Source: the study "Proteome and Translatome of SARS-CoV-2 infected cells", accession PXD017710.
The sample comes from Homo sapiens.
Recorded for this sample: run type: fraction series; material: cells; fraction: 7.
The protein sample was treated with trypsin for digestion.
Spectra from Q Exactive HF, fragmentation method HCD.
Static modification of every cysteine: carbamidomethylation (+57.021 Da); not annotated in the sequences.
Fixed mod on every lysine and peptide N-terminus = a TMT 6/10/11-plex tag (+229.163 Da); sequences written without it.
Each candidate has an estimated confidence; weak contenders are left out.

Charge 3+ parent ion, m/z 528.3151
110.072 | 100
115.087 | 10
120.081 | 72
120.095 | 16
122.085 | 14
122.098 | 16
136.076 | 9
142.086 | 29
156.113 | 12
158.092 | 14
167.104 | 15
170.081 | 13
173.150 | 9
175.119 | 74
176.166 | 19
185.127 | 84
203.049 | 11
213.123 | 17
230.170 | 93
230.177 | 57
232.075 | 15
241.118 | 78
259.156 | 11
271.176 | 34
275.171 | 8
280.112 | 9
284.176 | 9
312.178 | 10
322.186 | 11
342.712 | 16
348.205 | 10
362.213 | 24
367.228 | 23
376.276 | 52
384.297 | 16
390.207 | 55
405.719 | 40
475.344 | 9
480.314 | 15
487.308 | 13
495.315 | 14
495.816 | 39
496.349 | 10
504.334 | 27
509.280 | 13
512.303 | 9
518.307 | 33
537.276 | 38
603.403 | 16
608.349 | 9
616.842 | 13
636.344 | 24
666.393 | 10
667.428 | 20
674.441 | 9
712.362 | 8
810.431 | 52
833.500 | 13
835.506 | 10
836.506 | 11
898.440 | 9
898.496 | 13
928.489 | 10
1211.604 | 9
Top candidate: HLSAGDVAVQK
P(correct): 99%
Alternative assignments: none
Calculated mass: 1581.9244 Da
Intensity explained: 30%
Species: Homo sapiens
Neutral mass: 1581.923 Da
Residues the ladder does not order: A4-G5
Matched peaks: 110.072 [imm(H)], 230.170 [whole tag], 275.171 [b_3-H2O²⁺], 284.176 [b_3²⁺], 348.205 [b_5²⁺], 367.228 [b_1], 376.276 [y_1], 405.719 [b_6²⁺], 480.314 [b_2], 487.308 [y_2-NH3], 504.334 [y_2], 603.403 [y_3], 674.441 [y_4], 810.431 [b_6]